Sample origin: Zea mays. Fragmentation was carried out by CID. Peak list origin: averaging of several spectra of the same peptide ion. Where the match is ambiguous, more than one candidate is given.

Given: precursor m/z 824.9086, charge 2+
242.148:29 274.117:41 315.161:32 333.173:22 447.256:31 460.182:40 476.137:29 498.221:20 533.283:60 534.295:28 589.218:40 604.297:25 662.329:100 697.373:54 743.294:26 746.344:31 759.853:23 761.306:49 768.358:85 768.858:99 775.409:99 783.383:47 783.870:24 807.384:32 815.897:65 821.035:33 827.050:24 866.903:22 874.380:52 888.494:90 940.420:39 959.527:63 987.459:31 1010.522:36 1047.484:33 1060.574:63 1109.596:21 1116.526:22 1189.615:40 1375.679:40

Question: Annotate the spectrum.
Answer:
274.117: b(2)
315.161: y(3)-H2O
333.173: y(3)
460.182: b(4)
476.137: int(C[Carbamidomethyl]GEE)
533.283: y(5)
534.295: y(5) M+1
589.218: b(5)
662.329: y(6)
743.294: b(7)-H2O
759.853: y(14)-NH3²⁺
761.306: b(7)
768.358: y(14)²⁺
768.858: y(14)²⁺ M+1
775.409: y(7)
815.897: parent-H2O²⁺
874.380: b(8)
888.494: y(8)
959.527: y(9)
987.459: b(9)
1060.574: y(10)
1116.526: b(10)
1189.615: y(11)
1375.679: y(13)

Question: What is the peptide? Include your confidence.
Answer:
1. IC[Carbamidomethyl]GEETALLESLEGK | 0.99

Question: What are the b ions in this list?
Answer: b2, b4, b5, b7, b8, b9 and b10.

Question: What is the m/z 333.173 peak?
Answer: m/z 333.173 is due to y(3), that is, the last 3 residues (EGK), charge 1+.